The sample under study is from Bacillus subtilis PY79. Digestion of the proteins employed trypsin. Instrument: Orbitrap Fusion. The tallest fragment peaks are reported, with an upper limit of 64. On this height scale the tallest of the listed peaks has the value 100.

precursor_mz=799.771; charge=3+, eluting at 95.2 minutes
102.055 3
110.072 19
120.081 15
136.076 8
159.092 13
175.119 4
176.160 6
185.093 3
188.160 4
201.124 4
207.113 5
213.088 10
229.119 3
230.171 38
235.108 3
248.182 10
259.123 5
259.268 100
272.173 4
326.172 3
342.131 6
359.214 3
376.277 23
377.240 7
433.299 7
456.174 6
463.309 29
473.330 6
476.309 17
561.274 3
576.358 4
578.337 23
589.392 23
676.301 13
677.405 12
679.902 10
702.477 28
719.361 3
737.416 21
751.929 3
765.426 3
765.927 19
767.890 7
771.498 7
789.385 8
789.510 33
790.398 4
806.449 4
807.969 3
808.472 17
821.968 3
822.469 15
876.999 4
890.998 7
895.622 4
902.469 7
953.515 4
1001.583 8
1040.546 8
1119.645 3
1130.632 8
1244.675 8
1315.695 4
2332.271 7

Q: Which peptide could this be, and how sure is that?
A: [TMT6plex]-FVILSPDENISFEVN[Deamidated]SK[TMT6plex] (99%)

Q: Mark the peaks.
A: 376.277 = y1, 463.309 = y2, 578.337 = y3, 677.405 = y4, 806.449 = y5, 953.515 = y6, 1040.546 = y7, 377.240 = b1, 476.309 = b2, 589.392 = b3, 702.477 = b4, 789.510 = b5, 1001.583 = b7, 1130.632 = b8, 1244.675 = b9, 771.498 = b5-H2O, 342.131 = int PDE, 456.174 = int PDEN, 102.055 = Imm-E, 120.081 = Imm-F, 230.171 = cleaved tag